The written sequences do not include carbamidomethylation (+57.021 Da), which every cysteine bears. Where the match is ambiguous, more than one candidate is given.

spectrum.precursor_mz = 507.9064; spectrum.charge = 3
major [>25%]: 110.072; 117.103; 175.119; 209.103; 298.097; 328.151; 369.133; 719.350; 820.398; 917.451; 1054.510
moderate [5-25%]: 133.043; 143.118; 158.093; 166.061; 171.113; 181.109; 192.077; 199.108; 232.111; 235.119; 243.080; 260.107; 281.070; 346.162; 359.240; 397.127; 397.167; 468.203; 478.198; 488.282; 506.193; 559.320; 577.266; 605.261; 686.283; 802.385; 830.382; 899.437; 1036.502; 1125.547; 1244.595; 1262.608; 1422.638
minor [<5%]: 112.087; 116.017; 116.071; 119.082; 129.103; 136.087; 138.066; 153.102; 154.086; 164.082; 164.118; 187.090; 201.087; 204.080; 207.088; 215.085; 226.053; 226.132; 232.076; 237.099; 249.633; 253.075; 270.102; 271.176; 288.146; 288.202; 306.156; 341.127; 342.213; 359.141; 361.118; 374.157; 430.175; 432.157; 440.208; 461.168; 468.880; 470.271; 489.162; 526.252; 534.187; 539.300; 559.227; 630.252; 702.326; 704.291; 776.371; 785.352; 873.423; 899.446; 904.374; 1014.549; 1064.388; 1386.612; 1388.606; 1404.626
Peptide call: VCHAHPTCAEALR, probability 99%
Chemical formula: C62H100N22O19S2 | Residues whose order the peaks leave open: none
Peak labels: 110.072: imm. H | 112.087: imm. R-NH3 | 133.043: imm. C(cam) | 158.093: y1-NH3 | 171.113: int PT-CO | 175.119: y1 | 181.109: int HA-CO | 199.108: int PT | 201.087: int AE | 204.080: int CA-CO | 209.103: int HA | 232.076: int CA | 232.111: a2 | 235.119: int HP | 260.107: b2 | 270.102: int CH-CO | 271.176: y2-NH3 | 288.202: y2 | 298.097: int CH | 306.156: int AHP | 341.127: int PTC-H2O | 342.213: y3-NH3 | 346.162: int HAH | 359.141: int PTC | 359.240: y3 | 361.118: int CAE | 369.133: int CHA | 397.167: b3 | 430.175: int PTCA | 432.157: int CAEA | 440.208: a4 | 468.203: b4 | 470.271: y4-H2O | 488.282: y4 | 506.193: int CHAH | 559.320: y5 | 577.266: a5 | 605.261: b5 | 630.252: int PTCAEA | 719.350: y6 | 785.352: b7-H2O | 802.385: y7-H2O | 820.398: y7 | 899.437: y8-H2O | 917.451: y8 | 1036.502: y9-H2O | 1054.510: y9 | 1125.547: y10 | 1244.595: y11-H2O | 1262.608: y11 | 1404.626: y12-H2O | 1422.638: y12

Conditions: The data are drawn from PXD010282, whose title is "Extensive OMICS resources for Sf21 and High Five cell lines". Species in the dataset: Spodoptera frugiperda and Trichoplusia ni. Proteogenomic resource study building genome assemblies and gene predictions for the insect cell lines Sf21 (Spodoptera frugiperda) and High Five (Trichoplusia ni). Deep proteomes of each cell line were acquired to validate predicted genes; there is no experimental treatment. Sample details: strain: Sf21; material: cells; extract: tryptic peptides, high pH reversed-phase prefractionated; method: MaxQuant Andromeda peak list, HCD FTMS. Proteolysis: trypsin. Fragment m/z values are singly charged equivalents where a charge could be assigned, and as recorded otherwise.